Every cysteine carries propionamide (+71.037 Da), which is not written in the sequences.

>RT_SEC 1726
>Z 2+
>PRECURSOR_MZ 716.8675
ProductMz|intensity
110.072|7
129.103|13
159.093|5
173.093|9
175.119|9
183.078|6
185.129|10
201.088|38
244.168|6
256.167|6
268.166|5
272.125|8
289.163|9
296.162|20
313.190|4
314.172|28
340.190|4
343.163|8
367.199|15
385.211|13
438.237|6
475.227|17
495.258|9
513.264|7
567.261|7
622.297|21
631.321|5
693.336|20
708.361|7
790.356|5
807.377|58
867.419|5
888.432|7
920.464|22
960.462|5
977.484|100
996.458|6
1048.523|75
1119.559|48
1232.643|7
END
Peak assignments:
ion	m/z
y1	175.119
y2	289.163
y4	475.227
y5	622.297
y6	693.336
y7	807.377
y8	920.464
y9	977.484
y10	1048.523
y11	1119.559
y12	1232.643
b2	201.088
b3	314.172
b4	385.211
b6	513.264
y7-NH3	790.356
y9-NH3	960.462
b2-H2O	183.078
b3-H2O	296.162
b4-H2O	367.199
b5-H2O	438.237
b6-H2O	495.258
a2	173.093
internal AL	185.129
internal ALA	256.167
internal LAAG	313.190
Sequences that fit:
1. EALAAGINAFGENR	99%
Mods: none
Chemical formula: C61H97N19O21
Calculated monoisotopic mass: 1431.7106 Da
Share of listed intensity explained: 86%
Cleavages seen: 11 of 13
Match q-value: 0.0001
Order not shown by the fragments: E1-A2, G11-E12

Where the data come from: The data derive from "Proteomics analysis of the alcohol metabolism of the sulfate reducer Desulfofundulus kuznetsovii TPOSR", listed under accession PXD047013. The sample under study is from Desulfofundulus sp. TPOSR. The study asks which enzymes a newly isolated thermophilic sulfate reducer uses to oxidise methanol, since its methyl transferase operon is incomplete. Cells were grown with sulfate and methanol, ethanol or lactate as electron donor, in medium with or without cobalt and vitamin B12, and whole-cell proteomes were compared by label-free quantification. The sample: strain: TPOSR (DSM 110707); genome: GCF_011393055.1; material: cells; treatment: lactate (20 mM) as electron donor; time: mid-exponential phase. Proteins were proteolysed with trypsin. Measured on Orbitrap Exploris 480 (HCD).